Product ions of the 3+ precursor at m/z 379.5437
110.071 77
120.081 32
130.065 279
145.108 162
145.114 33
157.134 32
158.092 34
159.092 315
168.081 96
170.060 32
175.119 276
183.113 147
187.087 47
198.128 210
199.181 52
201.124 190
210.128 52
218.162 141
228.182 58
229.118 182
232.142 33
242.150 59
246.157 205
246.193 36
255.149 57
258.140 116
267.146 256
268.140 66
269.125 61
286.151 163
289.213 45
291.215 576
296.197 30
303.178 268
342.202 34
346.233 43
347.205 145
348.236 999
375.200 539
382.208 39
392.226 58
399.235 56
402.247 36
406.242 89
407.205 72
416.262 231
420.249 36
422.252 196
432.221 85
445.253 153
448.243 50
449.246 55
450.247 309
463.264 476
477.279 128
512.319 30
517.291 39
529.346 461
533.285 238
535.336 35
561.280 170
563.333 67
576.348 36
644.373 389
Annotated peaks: 291.215 y1; 348.236 y2; 463.264 y3; 576.348 y4; 246.157 b1; 375.200 b2; 561.280 b3; 445.253 y3-H2O; 218.162 a1; 347.205 a2; 533.285 a3; 201.124 internal-LD-CO; 229.118 internal-LD; 159.092 W immonium; 145.108 tag ion
Top hit: (+144.10)-TEWLDGK(+144.10)
P(correct): 99%
Runners-up: nothing close
Modifications: an iTRAQ 4-plex tag on the N-terminus and an iTRAQ 4-plex tag on K7; Mass error: -2.1 ppm; Bonds covered: 6 of 6; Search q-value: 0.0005; Organism: Mus musculus; Measured neutral mass: 1135.609 Da; Residues whose order the peaks leave open: none

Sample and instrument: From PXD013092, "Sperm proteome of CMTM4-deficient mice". Taxonomy: Mus musculus. Experimental condition: material: sperm; itraq mix: Cmtm4 knockout and wild type. Protease used: trypsin. The spectra were recorded on Q Exactive.